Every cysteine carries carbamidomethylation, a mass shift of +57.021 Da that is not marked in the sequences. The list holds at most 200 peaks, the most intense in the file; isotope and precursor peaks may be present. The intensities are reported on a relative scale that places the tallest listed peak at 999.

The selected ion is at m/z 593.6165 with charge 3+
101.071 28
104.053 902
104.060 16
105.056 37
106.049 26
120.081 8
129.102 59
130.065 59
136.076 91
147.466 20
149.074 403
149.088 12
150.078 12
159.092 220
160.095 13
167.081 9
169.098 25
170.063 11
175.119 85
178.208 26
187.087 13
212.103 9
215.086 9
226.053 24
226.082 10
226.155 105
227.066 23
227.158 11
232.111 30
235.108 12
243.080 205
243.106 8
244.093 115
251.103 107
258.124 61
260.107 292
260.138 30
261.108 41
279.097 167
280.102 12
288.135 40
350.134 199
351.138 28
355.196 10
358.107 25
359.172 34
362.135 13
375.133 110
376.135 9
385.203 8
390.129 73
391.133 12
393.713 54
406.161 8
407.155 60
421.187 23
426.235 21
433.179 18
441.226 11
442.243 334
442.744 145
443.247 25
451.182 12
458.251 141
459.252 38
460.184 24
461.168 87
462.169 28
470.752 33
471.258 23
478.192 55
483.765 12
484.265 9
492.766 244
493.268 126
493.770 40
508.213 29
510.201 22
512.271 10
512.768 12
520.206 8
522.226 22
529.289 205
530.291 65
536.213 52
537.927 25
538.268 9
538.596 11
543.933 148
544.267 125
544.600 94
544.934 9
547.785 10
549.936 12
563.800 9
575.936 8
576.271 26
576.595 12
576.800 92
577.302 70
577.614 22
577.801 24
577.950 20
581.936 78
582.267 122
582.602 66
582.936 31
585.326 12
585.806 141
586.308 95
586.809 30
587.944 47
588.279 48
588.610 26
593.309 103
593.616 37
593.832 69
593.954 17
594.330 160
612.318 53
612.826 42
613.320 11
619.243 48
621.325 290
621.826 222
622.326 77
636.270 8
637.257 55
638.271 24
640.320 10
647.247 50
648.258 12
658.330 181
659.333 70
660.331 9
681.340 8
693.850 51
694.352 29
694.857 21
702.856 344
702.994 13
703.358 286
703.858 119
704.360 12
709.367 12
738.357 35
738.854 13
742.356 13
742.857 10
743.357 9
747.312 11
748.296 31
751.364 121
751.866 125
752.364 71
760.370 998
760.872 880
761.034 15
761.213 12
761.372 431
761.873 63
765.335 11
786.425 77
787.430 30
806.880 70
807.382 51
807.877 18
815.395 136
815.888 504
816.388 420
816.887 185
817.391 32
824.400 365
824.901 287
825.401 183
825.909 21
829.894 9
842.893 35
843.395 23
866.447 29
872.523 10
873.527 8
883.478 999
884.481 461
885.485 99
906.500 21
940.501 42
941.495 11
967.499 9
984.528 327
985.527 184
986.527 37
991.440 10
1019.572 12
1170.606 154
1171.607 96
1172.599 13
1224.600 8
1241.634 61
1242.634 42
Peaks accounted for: 175.119 y1 | 458.251 y3 | 529.289 y4 | 658.330 y5 | 786.425 y6 | 393.713 y6++ | 883.478 y7 | 442.243 y7++ | 984.528 y8 | 492.766 y8++ | 1170.606 y9 | 585.806 y9++ | 1241.634 y10 | 621.325 y10++ | 702.856 y11++ | 760.370 y12++ | 824.400 y13++ | 549.936 y13+++ | 260.107 b2 | 375.133 b3 | 441.226 y3-NH3 | 640.320 y5-H2O | 385.203 y6-NH3++ | 866.447 y7-NH3 | 967.499 y8-NH3 | 483.765 y8-H2O++ | 576.800 y9-H2O++ | 612.318 y10-H2O++ | 693.850 y11-H2O++ | 751.364 y12-H2O++ | 815.395 y13-H2O++ | 815.888 y13-NH3++ | 243.080 b2-NH3 | 358.107 b3-NH3 | 232.111 a2 | 587.944 parent-NH3+++ | 593.616 parent+++ | 169.098 internal-AP | 226.155 internal-PK | 235.108 internal-YA | 244.093 internal-QD | 251.103 internal-DY-CO | 258.124 internal-AW | 260.138 internal-WT-CO | 279.097 internal-DY | 288.135 internal-WT | 350.134 internal-DYA | 355.196 internal-PKE | 359.172 internal-AWT | 407.155 internal-QDY | 421.187 internal-YAW | 426.235 internal-PKEA | 478.192 internal-QDYA | 536.213 internal-DYAW | 709.367 internal-PKEAPW | 101.071 immonium Q | 104.053 immonium M | 136.076 immonium Y | 159.092 immonium W | 105.056 immonium M isotope | 160.095 immonium W isotope | 227.158 internal-PK isotope | 261.108 b2 isotope | 280.102 internal-DY isotope | 351.138 internal-DYA isotope | 376.135 b3 isotope | 442.744 y7++ isotope | 443.247 y7++ 2nd isotope | 459.252 y3 isotope | 484.265 y8-H2O++ isotope | 493.268 y8++ isotope | 493.770 y8++ 2nd isotope | 530.291 y4 isotope | 577.302 y9-H2O++ isotope | 577.801 y9-H2O++ 2nd isotope | 586.308 y9++ isotope | 586.809 y9++ 2nd isotope | 588.279 parent-NH3+++ isotope | 588.610 parent-NH3+++ 2nd isotope | 593.954 parent+++ isotope | 612.826 y10-H2O++ isotope | 613.320 y10-H2O++ 2nd isotope | 621.826 y10++ isotope | 622.326 y10++ 2nd isotope | 659.333 y5 isotope | 660.331 y5 2nd isotope | 694.352 y11-H2O++ isotope | 694.857 y11-H2O++ 2nd isotope | 703.358 y11++ isotope | 703.858 y11++ 2nd isotope | 704.360 y11++ 3rd isotope | 751.866 y12-H2O++ isotope | 752.364 y12-H2O++ 2nd isotope | 760.872 y12++ isotope | 761.372 y12++ 2nd isotope | 761.873 y12++ 3rd isotope | 787.430 y6 isotope | 816.388 y13-NH3++ isotope | 816.887 y13-NH3++ 2nd isotope | 817.391 y13-NH3++ 3rd isotope | 824.901 y13++ isotope | 825.401 y13++ 2nd isotope | 825.909 y13++ 3rd isotope | 884.481 y7 isotope | 885.485 y7 2nd isotope | 985.527 y8 isotope | 986.527 y8 2nd isotope | 1171.607 y9 isotope | 1172.599 y9 2nd isotope | 1242.634 y10 isotope
Match: MQDYAWTPKEAPWR 99%
Modified residues: none; Chemical formula: C82H115N21O22S; Bond coverage: 12 of 13; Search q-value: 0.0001; Precursor neutral mass: 1777.828 Da; Order not fixed by the main ion series: P12-W13

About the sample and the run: The sample: run type: standard; material: synthetic tryptic peptide pool. Run on Orbitrap Fusion ETD, fragmented with HCD. Material: synthetic peptides.